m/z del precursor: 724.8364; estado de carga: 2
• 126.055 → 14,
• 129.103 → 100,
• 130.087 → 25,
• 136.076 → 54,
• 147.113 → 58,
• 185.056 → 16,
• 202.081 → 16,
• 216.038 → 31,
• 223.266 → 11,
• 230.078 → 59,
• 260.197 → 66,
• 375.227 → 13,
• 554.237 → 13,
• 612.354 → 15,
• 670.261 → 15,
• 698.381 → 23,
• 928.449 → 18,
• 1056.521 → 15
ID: DNYKDDHSVDLK - 0.99
Modifications: none | Chemical formula: C61H93N17O24 | Mass error: +0.2 ppm | Matched intensity: 79% | Backbone bonds with an ion: 7 of 11 | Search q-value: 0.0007 | Precursor neutral mass: 1447.658 Da | Order not shown by the fragments: D1-N2, H7-V9
Fragment matches:
• 126.055 → 14 [n/a],
• 129.103 → 100 [y1-H2O],
• 130.087 → 25 [y1-NH3],
• 136.076 → 54 [immonium Y],
• 147.113 → 58 [y1],
• 185.056 → 16 [n/a],
• 202.081 → 16 [a2],
• 216.038 → 31 [n/a],
• 223.266 → 11 [n/a],
• 230.078 → 59 [b2],
• 260.197 → 66 [y2],
• 375.227 → 13 [y3],
• 554.237 → 13 [n/a],
• 612.354 → 15 [n/a],
• 670.261 → 15 [n/a],
• 698.381 → 23 [y6],
• 928.449 → 18 [y8],
• 1056.521 → 15 [y9]

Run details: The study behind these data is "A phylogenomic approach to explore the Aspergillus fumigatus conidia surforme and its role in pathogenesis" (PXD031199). Trypsin shaving of the conidial surface of four Aspergillus species (A. fumigatus, A. fischeri, A. oerlinghausenensis, A. lentulus) in resting and swollen (4 h germinated) conidia. The aim is to find surface proteins unique to A. fumigatus. Three biological replicates per species. The sample: material: conidial surface peptides (trypsin shaving); medium: potato dextrose agar. The peptides result from digestion with trypsin. Measurements were performed with Q Exactive HF as the instrument.